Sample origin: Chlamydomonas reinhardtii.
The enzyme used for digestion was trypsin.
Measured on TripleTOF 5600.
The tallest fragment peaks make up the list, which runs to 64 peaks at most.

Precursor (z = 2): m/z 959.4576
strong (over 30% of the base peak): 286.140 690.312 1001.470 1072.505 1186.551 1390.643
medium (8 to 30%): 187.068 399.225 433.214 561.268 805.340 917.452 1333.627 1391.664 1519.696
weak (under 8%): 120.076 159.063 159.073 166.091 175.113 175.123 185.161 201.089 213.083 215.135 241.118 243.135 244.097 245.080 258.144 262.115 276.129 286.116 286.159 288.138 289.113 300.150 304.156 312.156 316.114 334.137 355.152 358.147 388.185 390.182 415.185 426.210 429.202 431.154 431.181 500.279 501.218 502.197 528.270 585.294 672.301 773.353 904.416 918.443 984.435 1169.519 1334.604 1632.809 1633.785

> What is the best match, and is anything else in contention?
- DAVLEGFNAPVDEGAEER (0.99)

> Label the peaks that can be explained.
y(1) 175.12; y(2) 304.16; y(3) 433.21; y(5) 561.27; y(6) 690.31; y(7) 805.34; y(8) 904.42; y(9) 1001.47; y(10) 1072.51; y(11) 1186.55; y(12) 1333.63; y(13) 1390.64; y(14) 1519.70; b(2) 187.07; b(3) 286.14; b(4) 399.23; b(5) 528.27; b(6) 585.29; b(9) 917.45; y(2)-H2O 286.16; y(6)-H2O 672.30; y(9)-NH3 984.44; y(11)-NH3 1169.52; a(3) 258.14; a(5) 500.28; internal AE 201.09; internal LE 243.14; internal DE 245.08; internal GFNA 390.18

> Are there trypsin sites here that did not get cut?
No site was missed.

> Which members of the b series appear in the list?
b2, b3, b4, b5, b6 and b9.

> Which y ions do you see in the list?
y1, y2, y3, y5, y6, y7, y8, y9, y10, y11, y12, y13 and y14.